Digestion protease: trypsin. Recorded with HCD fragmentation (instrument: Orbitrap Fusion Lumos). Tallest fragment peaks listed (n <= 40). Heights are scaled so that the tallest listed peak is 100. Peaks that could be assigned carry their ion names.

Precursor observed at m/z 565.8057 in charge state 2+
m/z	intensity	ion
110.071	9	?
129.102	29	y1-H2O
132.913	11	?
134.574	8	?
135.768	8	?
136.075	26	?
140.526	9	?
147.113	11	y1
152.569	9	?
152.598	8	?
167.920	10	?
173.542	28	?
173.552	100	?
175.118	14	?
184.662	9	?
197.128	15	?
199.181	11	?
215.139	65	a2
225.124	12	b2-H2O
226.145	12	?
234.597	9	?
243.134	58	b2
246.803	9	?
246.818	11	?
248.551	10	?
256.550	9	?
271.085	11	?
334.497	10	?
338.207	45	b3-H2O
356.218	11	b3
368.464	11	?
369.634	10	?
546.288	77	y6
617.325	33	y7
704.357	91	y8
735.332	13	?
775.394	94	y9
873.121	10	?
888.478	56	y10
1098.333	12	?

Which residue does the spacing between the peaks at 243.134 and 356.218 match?
Delta = 113.084; match: leucine or isoleucine (L/I) (residue mass 113.084).

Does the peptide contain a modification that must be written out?
No modifications to list.

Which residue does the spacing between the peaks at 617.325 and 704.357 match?
Peak-to-peak difference 87.032; matches serine (S), residue mass 87.032.

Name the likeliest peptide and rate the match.
ELLASAPTGSGK (prob. 0.99)

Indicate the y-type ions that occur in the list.
y1, y6, y7, y8, y9 and y10.